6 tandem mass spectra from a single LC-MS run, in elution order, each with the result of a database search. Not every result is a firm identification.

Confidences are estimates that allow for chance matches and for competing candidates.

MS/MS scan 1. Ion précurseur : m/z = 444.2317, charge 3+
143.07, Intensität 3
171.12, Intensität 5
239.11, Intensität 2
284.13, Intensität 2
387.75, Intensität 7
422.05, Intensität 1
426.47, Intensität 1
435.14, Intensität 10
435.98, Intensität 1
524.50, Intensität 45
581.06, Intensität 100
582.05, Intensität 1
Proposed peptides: {"AVLPGHEYYPGK": 0.60, "none of these": 0.40}
Precursor neutral mass: 1329.673 Da
Labelled peaks: y9(2+) 524.50; y10(2+) 581.06; y10(3+) 387.75; b2 171.12; a2 143.07

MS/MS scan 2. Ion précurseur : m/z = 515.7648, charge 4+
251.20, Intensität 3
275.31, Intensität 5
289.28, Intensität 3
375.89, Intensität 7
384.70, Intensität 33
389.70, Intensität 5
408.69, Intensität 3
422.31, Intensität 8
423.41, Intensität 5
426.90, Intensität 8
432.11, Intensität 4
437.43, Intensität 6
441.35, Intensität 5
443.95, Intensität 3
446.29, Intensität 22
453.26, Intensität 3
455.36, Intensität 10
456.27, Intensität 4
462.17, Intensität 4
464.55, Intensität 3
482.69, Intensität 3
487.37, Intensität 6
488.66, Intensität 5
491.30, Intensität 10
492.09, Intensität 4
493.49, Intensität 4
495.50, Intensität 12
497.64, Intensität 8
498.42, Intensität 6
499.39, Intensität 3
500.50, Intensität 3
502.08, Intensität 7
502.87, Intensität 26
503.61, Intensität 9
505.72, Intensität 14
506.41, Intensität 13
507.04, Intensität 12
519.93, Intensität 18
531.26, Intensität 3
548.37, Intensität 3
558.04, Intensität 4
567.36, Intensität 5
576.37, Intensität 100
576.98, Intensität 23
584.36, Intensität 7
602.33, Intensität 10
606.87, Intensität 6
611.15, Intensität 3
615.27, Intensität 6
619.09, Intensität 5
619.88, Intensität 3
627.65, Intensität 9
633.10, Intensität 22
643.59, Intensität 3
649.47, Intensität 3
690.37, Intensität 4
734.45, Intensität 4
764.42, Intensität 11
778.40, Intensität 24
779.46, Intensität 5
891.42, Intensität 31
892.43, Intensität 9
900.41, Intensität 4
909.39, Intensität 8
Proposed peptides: {"ELM[+15.9949]KDYLIGELHPDDKK": 0.99}
Formula: C91H146N22O30S | Intensity explained: 49% | Bonds covered: 6 of 16 | Precursor neutral mass: 2059.030 Da | Order taken from the database: E1-Y6, E10-H12, P13-D15
Labelled peaks: y2 275.31; y5 602.33; y8(2+) 491.30; y9(2+) 519.93; y10(2+) 576.37; y10(3+) 384.70; y11(3+) 422.31; b7(2+) 455.36; b5-H2O 615.27; b7-H2O 891.42; b8-H2O(2+) 502.87; y11(2+) or b5 633.10; b13(2+) or b6-H2O 778.40

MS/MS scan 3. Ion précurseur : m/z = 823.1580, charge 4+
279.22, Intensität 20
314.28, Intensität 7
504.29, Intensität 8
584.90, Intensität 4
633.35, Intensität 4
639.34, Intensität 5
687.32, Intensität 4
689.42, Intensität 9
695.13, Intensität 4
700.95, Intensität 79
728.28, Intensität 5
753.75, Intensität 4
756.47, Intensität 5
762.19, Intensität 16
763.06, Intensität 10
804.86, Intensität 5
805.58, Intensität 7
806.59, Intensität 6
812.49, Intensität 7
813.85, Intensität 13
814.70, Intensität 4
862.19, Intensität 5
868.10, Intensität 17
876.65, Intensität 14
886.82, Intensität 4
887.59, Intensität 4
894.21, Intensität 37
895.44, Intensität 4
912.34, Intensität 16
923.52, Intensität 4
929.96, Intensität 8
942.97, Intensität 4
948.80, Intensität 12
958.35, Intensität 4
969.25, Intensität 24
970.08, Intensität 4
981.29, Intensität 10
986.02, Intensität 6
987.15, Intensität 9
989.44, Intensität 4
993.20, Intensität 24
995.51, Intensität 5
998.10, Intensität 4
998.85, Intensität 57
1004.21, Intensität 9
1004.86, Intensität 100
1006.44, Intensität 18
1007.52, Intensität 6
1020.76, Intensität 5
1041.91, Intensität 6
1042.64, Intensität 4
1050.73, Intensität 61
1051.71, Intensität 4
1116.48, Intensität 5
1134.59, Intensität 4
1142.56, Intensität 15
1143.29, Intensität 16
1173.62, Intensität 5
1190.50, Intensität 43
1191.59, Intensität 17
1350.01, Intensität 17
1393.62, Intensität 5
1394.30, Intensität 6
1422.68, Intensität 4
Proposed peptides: {"NAQPGTVIHPGQPQVQVANYPSPGYGQGPAPY": 0.90}
Formula: C148H217N41O45 | Intensity explained: 32% | Bonds covered: 9 of 31 | Precursor neutral mass: 3288.603 Da | Order taken from the database: N1-Q3, P4-V17, P21-S22, P23-Y25, G26-Q27, G28-A30, P31-Y32
Labelled peaks: y2 279.22; y5 504.29; y7 689.42; y10 1006.44; y12 1190.50; b3 314.28; b17(2+) 876.65; b18(2+) 912.34; b19(2+) 969.25; b20(2+) 1050.73; b22(2+) 1142.56; b27(2+) 1393.62; y10-NH3 989.44; y12-NH3 1173.62; y10 iso1 1007.52; y12 iso1 1191.59

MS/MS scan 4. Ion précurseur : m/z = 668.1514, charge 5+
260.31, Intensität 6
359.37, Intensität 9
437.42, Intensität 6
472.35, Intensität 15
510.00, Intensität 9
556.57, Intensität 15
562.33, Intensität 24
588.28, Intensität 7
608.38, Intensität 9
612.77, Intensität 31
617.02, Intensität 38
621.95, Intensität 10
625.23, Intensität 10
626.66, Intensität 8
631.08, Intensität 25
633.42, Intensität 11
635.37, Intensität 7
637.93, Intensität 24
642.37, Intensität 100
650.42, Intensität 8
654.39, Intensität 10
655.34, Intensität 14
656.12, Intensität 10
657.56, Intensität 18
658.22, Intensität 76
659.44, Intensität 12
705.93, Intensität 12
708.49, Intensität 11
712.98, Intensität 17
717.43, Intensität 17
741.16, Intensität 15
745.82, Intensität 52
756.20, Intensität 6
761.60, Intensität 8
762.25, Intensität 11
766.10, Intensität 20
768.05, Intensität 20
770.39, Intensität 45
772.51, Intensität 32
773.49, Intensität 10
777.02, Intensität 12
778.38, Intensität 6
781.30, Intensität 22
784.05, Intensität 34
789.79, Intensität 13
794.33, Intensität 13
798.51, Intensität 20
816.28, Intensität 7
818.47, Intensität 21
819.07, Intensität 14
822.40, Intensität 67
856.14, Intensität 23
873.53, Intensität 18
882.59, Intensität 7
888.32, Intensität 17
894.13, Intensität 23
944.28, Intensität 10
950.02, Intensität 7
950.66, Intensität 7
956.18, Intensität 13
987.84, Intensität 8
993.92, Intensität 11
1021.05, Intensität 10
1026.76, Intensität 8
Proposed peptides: {"VVVNKEVIHPVYEEVRDDNNDTNWLVLK": 0.99}
Formula: C149H234N40O47 | Intensity explained: 31% | Bonds covered: 11 of 27 | Precursor neutral mass: 3335.721 Da | Order taken from the database: V1-H9, P10-V11, Y12-E14, V15-N19, L27-K28
Labelled peaks: y2 260.31; y3 359.37; y4 472.35; y5 658.22; y6 772.51; y7 873.53; y7(2+) 437.42; y17(3+) 708.49; b9(2+) 510.00; b14(2+) 818.47; b19(3+) 745.82; b20(3+) 784.05; b21(3+) 822.40; y6 iso1 773.49

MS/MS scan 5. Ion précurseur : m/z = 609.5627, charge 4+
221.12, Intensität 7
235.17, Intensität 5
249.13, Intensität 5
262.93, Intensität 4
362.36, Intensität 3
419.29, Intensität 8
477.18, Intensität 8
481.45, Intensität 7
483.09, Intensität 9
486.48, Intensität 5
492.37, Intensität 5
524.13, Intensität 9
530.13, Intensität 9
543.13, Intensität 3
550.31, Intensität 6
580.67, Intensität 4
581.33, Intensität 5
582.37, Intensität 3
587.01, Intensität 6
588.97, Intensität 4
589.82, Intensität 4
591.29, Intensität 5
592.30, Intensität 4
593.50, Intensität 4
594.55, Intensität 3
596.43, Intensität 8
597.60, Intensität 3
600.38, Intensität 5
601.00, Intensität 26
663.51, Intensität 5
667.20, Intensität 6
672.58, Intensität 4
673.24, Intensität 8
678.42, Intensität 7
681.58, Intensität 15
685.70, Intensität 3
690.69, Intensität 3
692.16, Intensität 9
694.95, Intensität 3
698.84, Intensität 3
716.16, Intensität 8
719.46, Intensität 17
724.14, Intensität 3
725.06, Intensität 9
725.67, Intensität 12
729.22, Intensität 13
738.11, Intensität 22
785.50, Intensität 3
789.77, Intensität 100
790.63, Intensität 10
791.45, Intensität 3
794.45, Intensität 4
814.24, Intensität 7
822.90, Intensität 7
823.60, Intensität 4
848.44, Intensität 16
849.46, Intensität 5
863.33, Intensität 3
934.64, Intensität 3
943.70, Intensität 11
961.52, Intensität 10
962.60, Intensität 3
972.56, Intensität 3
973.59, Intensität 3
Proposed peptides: {"DFTEEQLKAGQNIIGLQMGTNK": 0.99}
Formula: C104H171N29O36S | Intensity explained: 23% | Bonds covered: 8 of 21 | Precursor neutral mass: 2434.222 Da | Order taken from the database: D1-F2, T3-L7, K8-N12, G15-Q17, T20-K22
Labelled peaks: y3 362.36; y4 419.29; y5 550.31; y8 848.44; y9 961.52; y20(3+) 725.06; b7 863.33; b12(2+) 681.58; b13(2+) 738.11; b14(2+) 794.45; b17(2+) 943.70; a2 235.17; y8 iso1 849.46; y9 iso1 962.60

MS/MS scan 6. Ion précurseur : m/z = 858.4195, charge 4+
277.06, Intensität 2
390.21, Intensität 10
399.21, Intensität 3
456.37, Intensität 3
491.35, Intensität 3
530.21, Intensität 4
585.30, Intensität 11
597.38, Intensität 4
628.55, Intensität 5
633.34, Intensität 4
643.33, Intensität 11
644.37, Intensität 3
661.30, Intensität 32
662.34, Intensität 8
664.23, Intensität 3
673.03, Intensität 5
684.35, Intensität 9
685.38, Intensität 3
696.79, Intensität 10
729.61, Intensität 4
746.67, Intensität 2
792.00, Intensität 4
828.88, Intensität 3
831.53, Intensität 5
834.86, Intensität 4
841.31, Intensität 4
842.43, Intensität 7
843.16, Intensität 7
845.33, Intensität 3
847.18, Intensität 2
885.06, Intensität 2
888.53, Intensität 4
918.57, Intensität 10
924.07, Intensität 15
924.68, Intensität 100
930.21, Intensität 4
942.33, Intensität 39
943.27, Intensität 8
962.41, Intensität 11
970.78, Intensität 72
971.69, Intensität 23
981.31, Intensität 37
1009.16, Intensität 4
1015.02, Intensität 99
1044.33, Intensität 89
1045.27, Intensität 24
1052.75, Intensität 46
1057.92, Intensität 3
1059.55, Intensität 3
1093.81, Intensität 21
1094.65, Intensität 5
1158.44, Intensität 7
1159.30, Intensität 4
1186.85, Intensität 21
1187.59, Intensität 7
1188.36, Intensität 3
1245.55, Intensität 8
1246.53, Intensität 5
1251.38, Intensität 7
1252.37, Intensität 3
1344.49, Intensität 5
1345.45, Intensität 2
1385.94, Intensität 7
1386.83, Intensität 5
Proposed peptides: {"M[+15.9949]EITGIPTAEGEVFGPEMTPLKQEEYKFDK": 0.90}
Formula: C153H236N34O51S2 | Intensity explained: 52% | Bonds covered: 11 of 29 | Precursor neutral mass: 3429.649 Da | Order taken from the database: M1-E2, G5-I6, P7-A9, G11-E12, P16-P20, L21-K30
Labelled peaks: y15(2+) 942.33; y16(2+) 970.78; y17(2+) 1044.33; y17(3+) 696.79; y18(2+) 1093.81; y20(2+) 1186.85; y21(2+) 1251.38; y24(2+) 1385.94; y24(3+) 924.07; y26(3+) 981.31; b2 277.06; b3 390.21; b4 491.35; b6 661.30; b10 1059.55; b12 1245.55; b13 1344.49; b20(2+) 1052.75; b6-H2O 643.33; b8-H2O 841.31; b6-H2O iso1 644.37; b6 iso1 662.34; b12 iso1 1246.53; b13 iso1 1345.45

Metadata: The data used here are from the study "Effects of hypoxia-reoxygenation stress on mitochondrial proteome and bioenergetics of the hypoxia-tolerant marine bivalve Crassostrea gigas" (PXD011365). The sample was prepared from Magallana gigas. The sample: material: gill mitochondria. Proteins were cut into peptides with trypsin. Precursors were fragmented using CID. MS2 resolution: low (0.5 m/z tolerance).